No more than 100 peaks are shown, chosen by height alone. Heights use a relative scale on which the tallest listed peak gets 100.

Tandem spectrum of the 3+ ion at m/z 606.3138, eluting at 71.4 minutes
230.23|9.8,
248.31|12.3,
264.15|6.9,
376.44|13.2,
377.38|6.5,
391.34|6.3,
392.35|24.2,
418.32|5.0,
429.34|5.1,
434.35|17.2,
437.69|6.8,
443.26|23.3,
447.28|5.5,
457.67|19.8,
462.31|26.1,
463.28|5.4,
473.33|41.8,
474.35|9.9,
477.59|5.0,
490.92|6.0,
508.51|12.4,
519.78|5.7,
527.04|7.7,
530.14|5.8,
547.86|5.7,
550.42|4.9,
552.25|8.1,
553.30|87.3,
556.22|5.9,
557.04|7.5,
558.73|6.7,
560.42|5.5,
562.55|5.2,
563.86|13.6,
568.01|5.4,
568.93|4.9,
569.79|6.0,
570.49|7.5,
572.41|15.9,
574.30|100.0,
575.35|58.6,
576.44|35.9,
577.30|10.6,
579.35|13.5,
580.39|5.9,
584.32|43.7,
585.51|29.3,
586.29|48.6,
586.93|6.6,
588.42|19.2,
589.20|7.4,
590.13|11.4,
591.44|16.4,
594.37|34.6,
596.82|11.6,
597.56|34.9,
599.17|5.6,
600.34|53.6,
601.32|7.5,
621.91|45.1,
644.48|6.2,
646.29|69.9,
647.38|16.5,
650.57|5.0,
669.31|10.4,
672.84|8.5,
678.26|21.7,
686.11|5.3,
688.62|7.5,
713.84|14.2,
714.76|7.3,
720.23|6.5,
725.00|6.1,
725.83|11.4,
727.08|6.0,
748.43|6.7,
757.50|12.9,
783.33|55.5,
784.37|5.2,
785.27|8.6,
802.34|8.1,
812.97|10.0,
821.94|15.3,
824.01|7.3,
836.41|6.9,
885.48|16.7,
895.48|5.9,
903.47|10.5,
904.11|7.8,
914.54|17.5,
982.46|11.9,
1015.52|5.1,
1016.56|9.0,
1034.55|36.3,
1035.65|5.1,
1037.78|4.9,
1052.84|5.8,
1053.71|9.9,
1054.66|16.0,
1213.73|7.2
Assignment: [TMT6plex]-ATAMPTTMHAIASER [very strong, 99%]
Modified residues: a TMT 6/10/11-plex tag on the N-terminus | Molecular formula: C73[13C]4H130N21[15N]O24S2 | Error: +1.2 ppm | Matched intensity: 44% | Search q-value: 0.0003 | From protein: DNA polymerase phi (PAPYR_5822, A0ABQ8UJM9) | Species: Paratrimastix pyriformis | Order not shown by the fragments: A1-A3
Peak annotations: y3 (391.34); y7++ (392.35); y8++ (457.67); y4 (462.31); y4 iso1 (463.28); b3 (473.33); b3 iso1 (474.35); y9++ (508.51); y10++ (558.73); y5 (575.35); b9++ (586.29); precursor-H2O+++ (600.34); b10++ (621.91); y6 (646.29); y6 iso1 (647.38); y12++ (672.84); b11++ (678.26); b12++ (713.84); b13++ (757.50); y7 (783.33); b6 (802.34); b14-H2O++ (812.97); b14++ (821.94); b7-H2O (885.48); b7 (903.47); y8 (914.54); y9 (1015.52); b8-H2O (1016.56); b8 (1034.55); b8 iso1 (1035.65); y11 (1213.73)

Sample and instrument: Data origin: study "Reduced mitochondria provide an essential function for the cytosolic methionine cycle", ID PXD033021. Sample origin: Paratrimastix pyriformis. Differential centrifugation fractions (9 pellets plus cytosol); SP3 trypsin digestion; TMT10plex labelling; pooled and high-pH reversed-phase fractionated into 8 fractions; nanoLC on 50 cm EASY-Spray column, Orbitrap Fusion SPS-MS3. Experimental condition: material: cells; tmt channels: differential centrifugation subcellular fractions (LOPIT). Proteins were subjected to digestion with trypsin. Measured on Orbitrap Fusion (CID). Fragment tolerance: 0.5 m/z.